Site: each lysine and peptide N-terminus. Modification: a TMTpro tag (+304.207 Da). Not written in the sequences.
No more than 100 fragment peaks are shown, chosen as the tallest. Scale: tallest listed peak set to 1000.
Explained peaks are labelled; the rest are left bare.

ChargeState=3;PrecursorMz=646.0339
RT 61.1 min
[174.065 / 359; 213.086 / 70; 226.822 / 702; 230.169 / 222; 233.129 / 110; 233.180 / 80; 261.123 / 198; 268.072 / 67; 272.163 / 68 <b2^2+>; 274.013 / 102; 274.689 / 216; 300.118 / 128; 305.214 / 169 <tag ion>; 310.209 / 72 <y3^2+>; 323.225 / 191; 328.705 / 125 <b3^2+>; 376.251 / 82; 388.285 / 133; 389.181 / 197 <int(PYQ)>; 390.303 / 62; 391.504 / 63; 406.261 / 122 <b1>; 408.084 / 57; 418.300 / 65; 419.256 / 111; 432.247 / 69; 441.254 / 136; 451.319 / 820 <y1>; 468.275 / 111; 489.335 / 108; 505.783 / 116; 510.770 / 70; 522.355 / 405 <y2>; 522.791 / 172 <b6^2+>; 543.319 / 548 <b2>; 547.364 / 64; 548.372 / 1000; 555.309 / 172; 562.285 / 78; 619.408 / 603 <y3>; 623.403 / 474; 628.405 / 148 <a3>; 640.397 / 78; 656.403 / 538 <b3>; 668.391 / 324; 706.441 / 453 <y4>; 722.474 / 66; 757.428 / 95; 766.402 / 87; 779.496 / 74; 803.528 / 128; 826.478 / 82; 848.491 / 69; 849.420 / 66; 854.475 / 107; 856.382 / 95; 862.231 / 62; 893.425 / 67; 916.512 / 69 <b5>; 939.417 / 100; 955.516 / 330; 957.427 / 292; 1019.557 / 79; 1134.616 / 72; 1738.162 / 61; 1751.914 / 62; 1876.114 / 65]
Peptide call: THIPYQWSPAK - 0.99
Modified residues: only the fixed ones
Elemental formula: C79[13C]14H140N18[15N]4O22
Calculated monoisotopic mass: 1935.0864 Da
Mass error: -3.3 ppm
Matched intensity: 36%
Bonds covered: 9 of 10
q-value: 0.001
Taxon: Bdellovibrio bacteriovorus
Order not shown by the fragments: P4-Y5

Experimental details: Origin (species): Bdellovibrio bacteriovorus HD100. Conditions of this sample: strain: HD100 and K-12 MG1655; material: cell pellet; genotype: wild type; medium: Ca/HEPES buffer. Protease used: trypsin. Source instrument: Orbitrap Fusion Lumos.